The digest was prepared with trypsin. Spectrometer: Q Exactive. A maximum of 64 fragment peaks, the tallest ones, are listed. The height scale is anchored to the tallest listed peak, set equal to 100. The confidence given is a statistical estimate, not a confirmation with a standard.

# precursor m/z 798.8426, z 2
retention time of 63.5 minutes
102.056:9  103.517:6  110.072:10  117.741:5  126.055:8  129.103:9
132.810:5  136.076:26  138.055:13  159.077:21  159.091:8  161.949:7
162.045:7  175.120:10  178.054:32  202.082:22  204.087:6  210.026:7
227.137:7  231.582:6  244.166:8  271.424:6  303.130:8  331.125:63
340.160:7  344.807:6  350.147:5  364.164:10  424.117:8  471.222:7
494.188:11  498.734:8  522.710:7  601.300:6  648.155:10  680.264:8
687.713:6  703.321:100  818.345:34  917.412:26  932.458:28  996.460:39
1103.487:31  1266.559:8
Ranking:
#1 (cam)-SGEYWVDPNQGC(cam)K, 0.70
Measured neutral mass: 1595.671 Da
Peak assignments: y(6) 703.32 | b(3) 331.13 | y(7) 818.35 | y(9) 1103.49 | y(8) 917.41 | imm(Y) 136.08 | b(2) 202.08 | b(4) 494.19 | y(3) 364.16 | imm(E) 102.06 | y(1)-18 129.10 | y(10) 1266.56 | a(3) 303.13 | b(5) 680.26 | imm(W) 159.09 | internal-PNQ 340.16 | internal-YW 350.15